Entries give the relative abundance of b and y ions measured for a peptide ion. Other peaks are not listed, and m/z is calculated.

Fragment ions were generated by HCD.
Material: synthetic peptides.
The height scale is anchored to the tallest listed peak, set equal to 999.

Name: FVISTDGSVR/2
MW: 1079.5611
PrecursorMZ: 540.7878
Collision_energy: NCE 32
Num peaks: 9
175.119 40 y1
247.144 370 b2
360.228 20 b3
418.241 220 y4
533.268 80 y5
634.315 200 y6
721.348 739 y7
834.432 999 y8
933.500 50 y9

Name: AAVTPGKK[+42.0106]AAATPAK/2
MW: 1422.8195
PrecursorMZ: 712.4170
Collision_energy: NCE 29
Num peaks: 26
143.081 160 b2
147.113 210 y1
218.150 90 y2
242.150 559 b3
315.203 999 y3
343.198 559 b4
398.240 20 b8++
416.250 150 y4
469.277 40 b10++
487.287 60 y5
492.795 20 y10++
541.322 539 y11++
558.325 60 y6
591.846 170 y12++
625.367 40 b7
629.362 110 y7
641.380 20 y13++
795.472 20 b8
799.467 110 y8
866.509 20 b9
937.547 40 b10
984.584 70 y10
1008.584 20 b11
1081.636 400 y11
1109.631 80 b12
1182.684 50 y12

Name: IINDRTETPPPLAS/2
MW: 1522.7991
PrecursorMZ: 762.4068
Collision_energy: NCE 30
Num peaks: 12
177.087 60 y2
227.175 70 b2
484.277 280 y5
520.772 260 b9++
569.299 579 b10++
581.329 699 y6
617.825 350 b11++
674.367 70 b12++
709.886 190 b13++
842.437 160 b7
943.484 999 b8
1040.537 80 b9

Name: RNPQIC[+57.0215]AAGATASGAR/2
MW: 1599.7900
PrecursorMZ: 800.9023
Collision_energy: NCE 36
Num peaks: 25
175.119 709 y1
271.151 549 b2
303.178 50 y3
461.247 60 y5
484.740 170 b9++
496.263 70 b4
562.294 60 y6
609.347 180 b5
665.830 90 y14++
690.353 250 y8
761.390 260 y9
769.377 60 b6
832.427 170 y10
840.414 90 b7
911.452 180 b8
968.473 170 b9
992.458 480 y11
1039.510 130 b10
1105.542 380 y12
1140.558 70 b11
1211.595 60 b12
1233.600 70 y13
1330.653 999 y14
1426.686 60 b15
1444.696 440 y15

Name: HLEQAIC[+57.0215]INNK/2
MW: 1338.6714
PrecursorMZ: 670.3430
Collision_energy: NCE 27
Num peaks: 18
147.113 100 y1
251.150 999 b2
261.156 150 y2
375.199 310 y3
380.193 110 b3
488.283 90 y4
508.251 140 b4
579.289 200 b5
648.313 320 y5
692.373 250 b6
761.397 130 y6
832.435 170 y7
852.403 170 b7
960.493 170 y8
965.487 370 b8
1079.530 160 b9
1089.536 999 y9
1202.620 370 y10

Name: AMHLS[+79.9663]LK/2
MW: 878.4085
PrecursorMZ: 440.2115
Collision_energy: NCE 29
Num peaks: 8
147.113 999 y1
203.085 160 b2
260.197 739 y2
339.173 350 y5++
340.144 460 b3
404.693 60 y6++
453.228 50 b4
677.338 210 y5

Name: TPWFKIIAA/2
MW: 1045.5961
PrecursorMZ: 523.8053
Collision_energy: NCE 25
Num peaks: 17
161.092 410 y2
199.108 250 b2
274.176 40 y3
385.187 110 b3
387.221 20 b6++
424.755 260 y7++
443.763 140 b7++
473.281 999 y8++
479.281 270 b8++
532.255 60 b4
660.350 70 b5
662.424 280 y6
773.434 240 b6
848.503 380 y7
886.519 370 b7
945.556 30 y8
957.556 90 b8